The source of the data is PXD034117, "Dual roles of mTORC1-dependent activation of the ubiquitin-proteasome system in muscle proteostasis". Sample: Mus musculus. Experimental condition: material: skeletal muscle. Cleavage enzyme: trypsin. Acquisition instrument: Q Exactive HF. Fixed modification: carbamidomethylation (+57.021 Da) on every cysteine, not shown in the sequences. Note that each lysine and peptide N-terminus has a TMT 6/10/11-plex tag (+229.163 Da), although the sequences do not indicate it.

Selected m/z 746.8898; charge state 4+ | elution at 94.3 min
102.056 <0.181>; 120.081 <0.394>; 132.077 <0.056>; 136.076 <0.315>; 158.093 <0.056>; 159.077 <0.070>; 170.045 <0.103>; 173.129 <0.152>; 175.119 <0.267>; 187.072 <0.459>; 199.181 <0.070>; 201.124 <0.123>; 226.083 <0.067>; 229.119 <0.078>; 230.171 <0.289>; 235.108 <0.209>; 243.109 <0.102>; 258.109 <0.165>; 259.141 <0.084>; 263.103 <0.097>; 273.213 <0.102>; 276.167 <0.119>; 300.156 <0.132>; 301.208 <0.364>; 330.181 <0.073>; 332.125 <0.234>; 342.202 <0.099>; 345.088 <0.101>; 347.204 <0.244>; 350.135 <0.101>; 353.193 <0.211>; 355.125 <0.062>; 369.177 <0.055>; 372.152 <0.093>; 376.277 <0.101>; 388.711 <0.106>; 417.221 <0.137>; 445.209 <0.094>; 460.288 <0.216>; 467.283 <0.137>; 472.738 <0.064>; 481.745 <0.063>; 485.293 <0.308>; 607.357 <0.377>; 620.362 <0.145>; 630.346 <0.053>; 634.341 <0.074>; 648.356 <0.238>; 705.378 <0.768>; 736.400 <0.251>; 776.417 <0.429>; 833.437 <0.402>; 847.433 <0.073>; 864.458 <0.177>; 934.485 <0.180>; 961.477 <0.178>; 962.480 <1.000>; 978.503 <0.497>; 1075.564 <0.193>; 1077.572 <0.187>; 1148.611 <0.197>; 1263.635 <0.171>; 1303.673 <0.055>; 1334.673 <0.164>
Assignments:
102.06: imm E
120.08: imm F
136.08: imm Y
158.09: y1-17
159.08: internal GE-28
173.13: internal SL-28
175.12: y1
187.07: internal GE
201.12: internal SL
229.12: internal LD
230.17: tag ion
235.11: internal FS
243.11: internal NQ
258.11: internal QE
259.14: y2-17
263.10: internal DF
273.21: a1
276.17: y2
300.16: internal GEL
301.21: b1
330.18: y3-17
332.13: internal DFS-18
342.20: internal LLD
347.20: y3
350.14: internal DFS
372.15: internal NQE
460.29: y4
467.28: b3-18
485.29: b3
607.36: y5
620.36: a4
630.35: b4-18
648.36: b4
705.38: b5
736.40: y6
776.42: b6
833.44: b7
847.43: y7-17
864.46: y7
934.49: a8
961.48: y8-17
962.48: b8
978.50: y8
1075.56: b9
1077.57: y9
1148.61: y10
1263.64: y11
1303.67: b11
1334.67: y12
Leading candidate: APSYGAGELLDFSLADAVNQEFLATR [99%]
Modified residues: only the fixed ones | Monoisotopic mass: 2983.5130 Da | Precursor error: +5.7 ppm | Intensity explained: 89% | Bond coverage: 21 of 25 | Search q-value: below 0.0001 | From protein: Desmin (Des, P31001) | Position in protein: 79-104 | Observed mass: 2983.530 Da